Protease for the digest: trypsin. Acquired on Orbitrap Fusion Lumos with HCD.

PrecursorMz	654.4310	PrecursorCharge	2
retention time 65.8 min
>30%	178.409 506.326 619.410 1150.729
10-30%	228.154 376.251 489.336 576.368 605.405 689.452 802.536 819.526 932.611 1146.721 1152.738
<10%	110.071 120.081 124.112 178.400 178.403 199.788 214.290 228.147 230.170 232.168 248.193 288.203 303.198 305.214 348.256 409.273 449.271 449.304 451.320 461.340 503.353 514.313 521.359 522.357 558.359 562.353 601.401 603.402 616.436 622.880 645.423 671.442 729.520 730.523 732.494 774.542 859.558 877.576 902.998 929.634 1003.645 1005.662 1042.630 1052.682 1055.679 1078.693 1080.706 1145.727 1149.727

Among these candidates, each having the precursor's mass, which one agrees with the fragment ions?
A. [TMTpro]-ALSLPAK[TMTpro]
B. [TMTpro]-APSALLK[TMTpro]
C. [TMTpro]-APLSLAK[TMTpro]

A, that is, [TMTpro]-ALSLPAK[TMTpro].

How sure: very strong
Fragment matches:
- y3, 619.410
- b1, 376.251
- y5, 819.526
- b3, 576.368
- b2, 489.336
- y6, 932.611
- b4, 689.452
- y4, 732.494
- a1, 348.256
- b4-H2O, 671.442
- p-H2O++, 645.423
- whole tag, 305.214
- a2, 461.340
- b3-H2O, 558.359
- y1, 451.320
- y2, 522.357
- y3-H2O, 601.401